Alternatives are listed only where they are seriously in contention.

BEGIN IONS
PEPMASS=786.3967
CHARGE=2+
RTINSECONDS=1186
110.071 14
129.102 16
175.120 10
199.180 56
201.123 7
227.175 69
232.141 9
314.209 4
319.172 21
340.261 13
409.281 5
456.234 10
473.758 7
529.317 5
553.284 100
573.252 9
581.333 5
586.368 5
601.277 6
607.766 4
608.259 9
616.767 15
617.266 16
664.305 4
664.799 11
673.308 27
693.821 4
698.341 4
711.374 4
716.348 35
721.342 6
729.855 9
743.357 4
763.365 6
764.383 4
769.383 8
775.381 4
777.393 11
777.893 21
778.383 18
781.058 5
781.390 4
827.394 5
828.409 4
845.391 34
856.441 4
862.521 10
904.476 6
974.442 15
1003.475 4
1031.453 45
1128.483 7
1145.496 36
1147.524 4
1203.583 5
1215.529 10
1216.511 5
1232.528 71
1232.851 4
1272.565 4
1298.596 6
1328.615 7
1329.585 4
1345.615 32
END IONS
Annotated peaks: imm(H) (110.071), y1 (175.120), a2 (199.180), int LS (201.123), b2 (227.175), y2 (232.141), int LLS (314.209), y3 (319.172), b3 (340.261), b4-H2O (409.281), y4 (456.234), y5 (553.284), y10++ (573.252), b6-NH3 (581.333), y11-H2O++ (607.766), y11-NH3++ (608.259), y11++ (616.767), y11++ isotope (617.266), y12-H2O++ (664.305), y12-NH3++ (664.799), y12++ (673.308), y6-H2O (698.341), y6 (716.348), y13-NH3++ (721.342), y13++ (729.855), precursor-H2O++ (777.393), precursor-H2O++ isotope (777.893), y7 (845.391), b8 (856.441), y8 (974.442), y9 (1031.453), y10-NH3 (1128.483), y10 (1145.496), y11 (1232.528), y12 (1345.615)
Best hit: LLLSNGEEYPHSGR (secure)
Mods: none
Theoretical neutral mass: 1570.7740 Da
Mass error: +3.1 ppm
Share of listed intensity explained: 81%
Bonds covered: 13 of 13
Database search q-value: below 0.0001
Protein: Efflux transporter, RND family, MFP subunit (Amuc_0889, B2UQI7)
Residues: 245-258
Residues whose order the peaks leave open: none

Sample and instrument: The sample analysed here came from Akkermansia muciniphila ATCC BAA-835. Conditions of this sample: strain: MucT (ATCC BAA-835); material: cells; medium: basal medium; treatment: vehicle control; time: 12 h. The proteins had been digested by trypsin. MS2 spectra: HCD, acquired on Orbitrap Exploris 480.